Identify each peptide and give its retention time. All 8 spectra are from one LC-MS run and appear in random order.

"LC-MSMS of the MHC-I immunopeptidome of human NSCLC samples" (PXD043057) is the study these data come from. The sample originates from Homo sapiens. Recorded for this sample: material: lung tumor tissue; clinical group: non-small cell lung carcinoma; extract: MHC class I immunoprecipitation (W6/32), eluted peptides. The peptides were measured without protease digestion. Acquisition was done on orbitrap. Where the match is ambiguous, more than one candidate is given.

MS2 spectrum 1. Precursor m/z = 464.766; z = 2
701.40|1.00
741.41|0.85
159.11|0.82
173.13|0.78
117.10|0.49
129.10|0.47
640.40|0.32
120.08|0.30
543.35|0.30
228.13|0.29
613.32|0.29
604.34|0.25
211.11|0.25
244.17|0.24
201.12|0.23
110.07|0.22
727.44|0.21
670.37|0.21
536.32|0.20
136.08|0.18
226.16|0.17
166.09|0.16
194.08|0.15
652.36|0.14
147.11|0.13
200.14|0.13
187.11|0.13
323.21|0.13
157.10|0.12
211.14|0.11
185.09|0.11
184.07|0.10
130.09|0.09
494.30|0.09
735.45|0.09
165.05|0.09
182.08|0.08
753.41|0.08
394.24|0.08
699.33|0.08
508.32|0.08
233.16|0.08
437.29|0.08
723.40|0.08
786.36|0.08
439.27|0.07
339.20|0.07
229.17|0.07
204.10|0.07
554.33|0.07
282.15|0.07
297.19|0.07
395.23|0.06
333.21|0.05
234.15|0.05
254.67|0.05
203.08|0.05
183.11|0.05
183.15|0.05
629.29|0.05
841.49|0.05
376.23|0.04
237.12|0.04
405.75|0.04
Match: VQPPKAAAF
Est. probability: 95%
Close rivals: none in contention
Fragment matches: F immonium = 120.08, y1 = 166.09, a2 = 200.14, b2-17 = 211.11, b2 = 228.13, y2 = 237.12, a3 = 297.19, internal-PPK = 323.21, internal-PPKA = 394.24, internal-PKAAA = 439.27, internal-PPKAAA = 536.32, y6 = 604.34, y7 = 701.40
Retention time: 36.3 min

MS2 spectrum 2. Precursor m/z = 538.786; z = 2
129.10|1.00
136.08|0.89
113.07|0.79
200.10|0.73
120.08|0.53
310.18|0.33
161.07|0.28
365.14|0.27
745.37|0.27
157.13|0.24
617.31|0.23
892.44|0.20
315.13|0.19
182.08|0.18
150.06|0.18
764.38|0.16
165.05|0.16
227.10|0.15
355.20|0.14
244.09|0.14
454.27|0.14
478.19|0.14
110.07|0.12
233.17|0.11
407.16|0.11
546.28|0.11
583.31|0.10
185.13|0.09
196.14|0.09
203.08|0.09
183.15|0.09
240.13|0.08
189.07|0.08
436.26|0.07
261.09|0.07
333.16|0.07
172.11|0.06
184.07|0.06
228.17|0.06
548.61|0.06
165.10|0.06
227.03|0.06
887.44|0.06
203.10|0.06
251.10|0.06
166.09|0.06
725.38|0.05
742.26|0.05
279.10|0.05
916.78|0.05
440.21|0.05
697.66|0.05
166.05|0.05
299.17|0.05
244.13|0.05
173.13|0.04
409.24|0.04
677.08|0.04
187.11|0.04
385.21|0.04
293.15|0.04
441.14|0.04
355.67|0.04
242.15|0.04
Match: ALFQAHARY
Est. probability: 98%
Close rivals: none in contention
Fragment matches: H immonium = 110.07, F immonium = 120.08, Y immonium = 136.08, a2 = 157.13, y1 = 182.08, b2 = 185.13, y4 = 546.28, y5 = 617.31, y6 = 745.37, y7 = 892.44
Retention time: 37.6 min

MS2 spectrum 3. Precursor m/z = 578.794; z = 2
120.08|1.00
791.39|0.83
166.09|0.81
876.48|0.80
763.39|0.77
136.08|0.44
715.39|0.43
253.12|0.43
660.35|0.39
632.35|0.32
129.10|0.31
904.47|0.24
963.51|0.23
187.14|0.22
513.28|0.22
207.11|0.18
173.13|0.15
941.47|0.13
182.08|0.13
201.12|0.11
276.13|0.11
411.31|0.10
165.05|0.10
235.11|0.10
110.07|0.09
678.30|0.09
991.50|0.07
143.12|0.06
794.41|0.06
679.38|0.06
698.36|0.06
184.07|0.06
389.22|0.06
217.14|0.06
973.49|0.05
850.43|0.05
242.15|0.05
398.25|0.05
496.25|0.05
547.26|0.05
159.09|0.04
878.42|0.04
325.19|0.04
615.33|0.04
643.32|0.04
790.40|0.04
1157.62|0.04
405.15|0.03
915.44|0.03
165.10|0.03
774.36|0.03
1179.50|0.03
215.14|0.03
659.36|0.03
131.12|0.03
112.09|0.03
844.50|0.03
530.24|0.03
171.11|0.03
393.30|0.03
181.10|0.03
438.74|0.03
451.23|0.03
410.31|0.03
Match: IQRDFMLSF
Est. probability: 99%
Close rivals: none in contention
Fragment matches: R-17 immonium = 112.09, F immonium = 120.08, y1 = 166.09, internal-LS-28 = 173.13, internal-LS = 201.12, y2-18 = 235.11, b2 = 242.15, y2 = 253.12, b3 = 398.25, b8^2 = 496.25, b4 = 513.28, internal-QRDF = 547.26, a5 = 632.35, b5-17 = 643.32, b5 = 660.35, a6 = 763.39, b6-17 = 774.36, b6 = 791.39, a7 = 876.48, b7 = 904.47, y7 = 915.44, a8 = 963.51, b8-18 = 973.49, b8 = 991.50
Retention time: 73.9 min

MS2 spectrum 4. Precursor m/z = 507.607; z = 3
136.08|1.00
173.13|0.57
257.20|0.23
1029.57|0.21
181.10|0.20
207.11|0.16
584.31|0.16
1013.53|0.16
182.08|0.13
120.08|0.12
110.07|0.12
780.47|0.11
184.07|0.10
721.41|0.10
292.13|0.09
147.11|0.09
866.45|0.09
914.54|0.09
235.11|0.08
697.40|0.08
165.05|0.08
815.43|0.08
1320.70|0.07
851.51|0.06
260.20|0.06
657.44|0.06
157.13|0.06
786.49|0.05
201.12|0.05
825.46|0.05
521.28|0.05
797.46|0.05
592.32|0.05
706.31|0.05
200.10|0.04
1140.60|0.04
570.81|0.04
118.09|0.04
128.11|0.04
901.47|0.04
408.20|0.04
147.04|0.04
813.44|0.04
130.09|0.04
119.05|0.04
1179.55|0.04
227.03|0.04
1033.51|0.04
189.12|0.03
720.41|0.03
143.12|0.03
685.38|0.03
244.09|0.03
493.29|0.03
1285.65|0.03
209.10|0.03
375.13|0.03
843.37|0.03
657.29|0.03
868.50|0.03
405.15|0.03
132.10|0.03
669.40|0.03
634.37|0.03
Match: SIYQDQEQRILK
Est. probability: 99%
Close rivals: none in contention
Fragment matches: y1-17 = 130.09, Y immonium = 136.08, y1 = 147.11, a2 = 173.13, b2 = 201.12, internal-QD = 244.09, y2 = 260.20, internal-YQ = 292.13, y9-17^2 = 570.81, y5 = 657.44, y6 = 786.49, y7 = 914.54, y8 = 1029.57, y9-17 = 1140.60, y10 = 1320.70
Retention time: 38.9 min

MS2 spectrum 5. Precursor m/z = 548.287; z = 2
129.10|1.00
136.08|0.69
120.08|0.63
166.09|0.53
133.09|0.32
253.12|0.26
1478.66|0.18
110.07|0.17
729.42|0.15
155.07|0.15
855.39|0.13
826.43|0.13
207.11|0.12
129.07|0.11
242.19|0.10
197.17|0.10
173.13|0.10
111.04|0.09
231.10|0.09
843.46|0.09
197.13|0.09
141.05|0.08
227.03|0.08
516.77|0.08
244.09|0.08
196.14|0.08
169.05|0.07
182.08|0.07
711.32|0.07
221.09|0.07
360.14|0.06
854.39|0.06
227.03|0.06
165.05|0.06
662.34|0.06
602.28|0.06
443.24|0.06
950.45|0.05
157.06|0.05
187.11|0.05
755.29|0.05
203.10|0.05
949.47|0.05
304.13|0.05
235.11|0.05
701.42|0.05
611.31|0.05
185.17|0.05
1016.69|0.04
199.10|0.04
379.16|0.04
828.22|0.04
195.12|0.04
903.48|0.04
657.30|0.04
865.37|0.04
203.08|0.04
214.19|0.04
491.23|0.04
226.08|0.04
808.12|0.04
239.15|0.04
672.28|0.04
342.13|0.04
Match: KLKTEENSF
Est. probability: 98%
Close rivals: none in contention
Fragment matches: F immonium = 120.08, y1 = 166.09, a2 = 214.19, y2-18 = 235.11, b2 = 242.19, y2 = 253.12, internal-TEE-18 = 342.13, internal-TEE = 360.14, a6 = 701.42, b6 = 729.42, b7-17 = 826.43, b7 = 843.46, y7 = 854.39, y8-18 = 949.47, y8-17 = 950.45
Retention time: 25.6 min

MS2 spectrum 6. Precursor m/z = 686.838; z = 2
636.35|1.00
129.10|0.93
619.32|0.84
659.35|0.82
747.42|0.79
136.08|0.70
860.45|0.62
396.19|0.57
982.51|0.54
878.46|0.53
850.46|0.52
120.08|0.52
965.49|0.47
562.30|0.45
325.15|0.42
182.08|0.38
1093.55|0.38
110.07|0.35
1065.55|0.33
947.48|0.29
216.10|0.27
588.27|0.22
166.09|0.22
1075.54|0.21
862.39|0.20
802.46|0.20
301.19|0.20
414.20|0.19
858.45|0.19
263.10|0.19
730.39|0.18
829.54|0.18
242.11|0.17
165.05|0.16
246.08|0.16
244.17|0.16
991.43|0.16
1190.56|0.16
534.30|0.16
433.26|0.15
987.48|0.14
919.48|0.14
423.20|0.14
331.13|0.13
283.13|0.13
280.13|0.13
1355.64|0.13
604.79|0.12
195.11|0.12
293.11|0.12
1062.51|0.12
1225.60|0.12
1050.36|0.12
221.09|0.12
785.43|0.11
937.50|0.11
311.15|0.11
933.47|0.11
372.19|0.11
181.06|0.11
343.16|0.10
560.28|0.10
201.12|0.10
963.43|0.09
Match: RLYEGKMSQNF
Est. probability: 99%
Close rivals: none in contention
Fragment matches: F immonium = 120.08, Y immonium = 136.08, y1 = 166.09, y2-17 = 263.10, y2 = 280.13, b3 = 433.26, a4 = 534.30, b4 = 562.30, b5 = 619.32, b6-17 = 730.39, b6 = 747.42, a7 = 850.46, b7-18 = 860.45, b7 = 878.46, a8 = 937.50, b8-18 = 947.48, b8 = 965.49, a9 = 1065.55, b9-18 = 1075.54, b9 = 1093.55, b10-17 = 1190.56
Retention time: 37.9 min

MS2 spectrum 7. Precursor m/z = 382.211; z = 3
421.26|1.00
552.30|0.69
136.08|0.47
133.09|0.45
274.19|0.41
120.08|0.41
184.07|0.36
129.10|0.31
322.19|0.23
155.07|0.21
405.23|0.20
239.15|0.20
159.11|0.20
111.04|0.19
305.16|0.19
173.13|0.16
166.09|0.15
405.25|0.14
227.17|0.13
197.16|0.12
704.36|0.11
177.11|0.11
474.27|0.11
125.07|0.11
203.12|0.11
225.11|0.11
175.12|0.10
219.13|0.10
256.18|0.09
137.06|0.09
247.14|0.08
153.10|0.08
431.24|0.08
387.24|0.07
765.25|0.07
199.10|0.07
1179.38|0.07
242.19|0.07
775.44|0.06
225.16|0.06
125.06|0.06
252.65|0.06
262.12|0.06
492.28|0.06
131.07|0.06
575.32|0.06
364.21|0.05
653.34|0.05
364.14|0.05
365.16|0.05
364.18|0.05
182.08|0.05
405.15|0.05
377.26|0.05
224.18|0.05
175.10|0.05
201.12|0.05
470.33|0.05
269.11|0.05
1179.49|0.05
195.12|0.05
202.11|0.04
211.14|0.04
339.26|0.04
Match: KLYSTMVRF
Est. probability: 99%
Close rivals: none in contention
Fragment matches: F immonium = 120.08, Y immonium = 136.08, y1 = 166.09, b2-18 = 224.18, b2-17 = 225.16, b2 = 242.19, internal-VR = 256.18, y2-17 = 305.16, y2 = 322.19, a3 = 377.26, b3-18 = 387.24, b3 = 405.25, y3 = 421.26, b4-18 = 474.27, b4 = 492.28, y4 = 552.30, b5-18 = 575.32, y5 = 653.34
Retention time: 52.3 min

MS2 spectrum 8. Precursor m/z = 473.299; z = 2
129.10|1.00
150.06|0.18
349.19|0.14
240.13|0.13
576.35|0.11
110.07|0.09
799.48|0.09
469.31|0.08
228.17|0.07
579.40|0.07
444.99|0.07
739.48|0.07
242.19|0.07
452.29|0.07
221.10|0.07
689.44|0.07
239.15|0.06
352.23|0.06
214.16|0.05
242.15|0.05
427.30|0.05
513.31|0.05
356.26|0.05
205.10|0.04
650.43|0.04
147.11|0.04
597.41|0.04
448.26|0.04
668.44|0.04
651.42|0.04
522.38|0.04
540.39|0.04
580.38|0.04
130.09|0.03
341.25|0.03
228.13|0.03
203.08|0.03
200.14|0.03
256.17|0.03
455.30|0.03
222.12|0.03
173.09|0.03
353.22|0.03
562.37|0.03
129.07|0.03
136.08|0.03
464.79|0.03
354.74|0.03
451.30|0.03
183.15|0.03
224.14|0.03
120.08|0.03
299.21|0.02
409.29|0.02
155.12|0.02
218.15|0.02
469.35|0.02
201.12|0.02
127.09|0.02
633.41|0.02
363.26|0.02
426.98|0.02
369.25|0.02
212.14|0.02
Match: KQIKVKAM
Est. probability: 99%
Close rivals: none in contention
Fragment matches: y1 = 150.06, y2 = 221.10, b2-18 = 239.15, b2-17 = 240.13, b5^2 = 299.21, internal-IKV = 341.25, y3 = 349.19, b3-18 = 352.23, b3-17 = 353.22, b6-17^2 = 354.74, internal-KVK = 356.26, b6^2 = 363.26, internal-KVKA = 427.30, y4 = 448.26, precursor-17^2 = 464.79, internal-QIKV = 469.31, internal-IKVK = 469.35, y5 = 576.35, b5-18 = 579.40, b5-17 = 580.38, b5 = 597.41, y6 = 689.44
Retention time: 19.3 min